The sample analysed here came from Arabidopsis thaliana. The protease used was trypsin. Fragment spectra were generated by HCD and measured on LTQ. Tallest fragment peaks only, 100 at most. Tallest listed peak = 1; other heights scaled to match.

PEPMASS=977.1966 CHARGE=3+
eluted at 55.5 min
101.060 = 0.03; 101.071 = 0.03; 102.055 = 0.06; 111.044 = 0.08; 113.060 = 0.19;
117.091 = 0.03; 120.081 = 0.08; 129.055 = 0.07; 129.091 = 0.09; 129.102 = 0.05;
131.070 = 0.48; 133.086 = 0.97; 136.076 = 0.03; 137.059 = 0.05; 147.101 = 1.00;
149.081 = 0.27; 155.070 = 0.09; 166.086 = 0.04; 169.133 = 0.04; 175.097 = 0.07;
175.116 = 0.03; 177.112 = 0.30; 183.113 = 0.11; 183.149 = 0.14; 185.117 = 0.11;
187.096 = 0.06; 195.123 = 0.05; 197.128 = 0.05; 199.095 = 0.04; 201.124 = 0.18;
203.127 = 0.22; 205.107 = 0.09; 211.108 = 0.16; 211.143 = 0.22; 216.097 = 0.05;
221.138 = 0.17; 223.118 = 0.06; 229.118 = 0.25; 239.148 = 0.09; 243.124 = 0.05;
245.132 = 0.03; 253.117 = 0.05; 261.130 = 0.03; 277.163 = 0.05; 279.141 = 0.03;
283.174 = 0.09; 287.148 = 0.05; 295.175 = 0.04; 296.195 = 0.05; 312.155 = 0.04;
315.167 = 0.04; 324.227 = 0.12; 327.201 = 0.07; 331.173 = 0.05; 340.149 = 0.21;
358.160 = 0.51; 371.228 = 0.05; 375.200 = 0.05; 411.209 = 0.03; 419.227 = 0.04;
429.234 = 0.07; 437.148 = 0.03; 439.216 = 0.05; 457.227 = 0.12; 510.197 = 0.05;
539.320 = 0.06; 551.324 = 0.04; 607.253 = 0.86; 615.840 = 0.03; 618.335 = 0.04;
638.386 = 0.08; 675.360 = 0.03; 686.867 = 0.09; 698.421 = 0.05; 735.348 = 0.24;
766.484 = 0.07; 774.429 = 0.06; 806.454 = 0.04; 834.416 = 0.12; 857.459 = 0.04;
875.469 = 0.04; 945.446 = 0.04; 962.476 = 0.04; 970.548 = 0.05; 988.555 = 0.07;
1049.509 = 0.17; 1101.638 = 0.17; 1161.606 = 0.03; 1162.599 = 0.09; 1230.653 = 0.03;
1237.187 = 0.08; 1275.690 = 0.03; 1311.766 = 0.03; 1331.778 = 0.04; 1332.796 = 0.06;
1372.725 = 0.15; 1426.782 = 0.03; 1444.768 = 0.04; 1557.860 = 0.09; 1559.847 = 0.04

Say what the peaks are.
166.086 (y1 +F), 253.117 (y2 +S), 510.197 (y4 +PC(cam)), 607.253 (y5 +P), 735.348 (y6 +K), 834.416 (y7 +V), 962.476 (y8 +Q), 1049.509 (y9 +S), 1162.599 (y10 +L), 1372.725 (y12 +PL), 686.867 (y12(2+)), 1237.187 (y24(2+)), 229.118 (b2 +EV), 358.160 (b3 +E), 457.227 (b4 +V), 1230.653 (b13), 1444.768 (b15 +TI), 1557.860 (b16 +L), 945.446 (y8-NH3), 211.108 (b2-H2O), 340.149 (b3-H2O), 439.216 (b4-H2O), 1426.782 (b15-H2O), 102.055 (a1), 201.124 (a2), 429.234 (a4), 296.195 (internal VPV), 315.167 (internal SQV), 324.227 (internal ILP), 371.228 (internal GVTI), 539.320 (internal PLLSQ), 638.386 (internal PLLSQV), 101.071 (immonium Q), 120.081 (immonium F)

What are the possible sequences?
EVEVPVVGGHAGVTILPLLSQVKPPC(cam)SF (confident)